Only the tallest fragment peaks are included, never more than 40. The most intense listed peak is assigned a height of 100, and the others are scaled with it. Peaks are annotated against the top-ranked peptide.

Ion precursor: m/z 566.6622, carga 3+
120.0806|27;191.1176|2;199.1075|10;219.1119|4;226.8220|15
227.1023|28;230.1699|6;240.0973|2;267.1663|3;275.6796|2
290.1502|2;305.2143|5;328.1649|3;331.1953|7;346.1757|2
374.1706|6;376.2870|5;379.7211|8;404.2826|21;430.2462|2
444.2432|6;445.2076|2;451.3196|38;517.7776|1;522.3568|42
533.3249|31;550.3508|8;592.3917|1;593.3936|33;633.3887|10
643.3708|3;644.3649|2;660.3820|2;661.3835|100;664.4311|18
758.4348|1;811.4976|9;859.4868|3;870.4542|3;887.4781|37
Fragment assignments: y1 +K[+304.2071] = 451.3196 | y2 +A = 522.3568 | y3 +A = 593.3936 | y4 +A = 664.4311 | y5 +F = 811.4976 | b1 +[+304.2071]-V = 404.2826 | b2 +Q[+0.9840] = 533.3249 | b3 +Q = 661.3835 | b4 +P = 758.4348 | b5 +E = 887.4781 | b3-H2O = 643.3708 | b5-NH3 = 870.4542 | a1 = 376.2870 | a3 = 633.3887 | a5 = 859.4868 | int(FA-CO) = 191.1176 | int(PE-CO) = 199.1075 | int(FA) = 219.1119 | int(PE) = 227.1023 | int(FAA) = 290.1502 | int(PEF) = 374.1706 | int(PEFA) = 445.2076 | F immonium = 120.0806 | cleaved tag = 305.2143
Interpretation: [+304.2071]-VQ[+0.9840]QPEFAAAK[+304.2071]
How sure: 0.99
Calculated monoisotopic mass: 1696.9645 Da
Intensity explained: 86%
Bond coverage: 9 of 9
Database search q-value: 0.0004
Neutral mass: 1696.965 Da
Order not fixed by the main ion series: none

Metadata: Proteins were subjected to digestion with trypsin. The mass spectrometer was Orbitrap Fusion Lumos.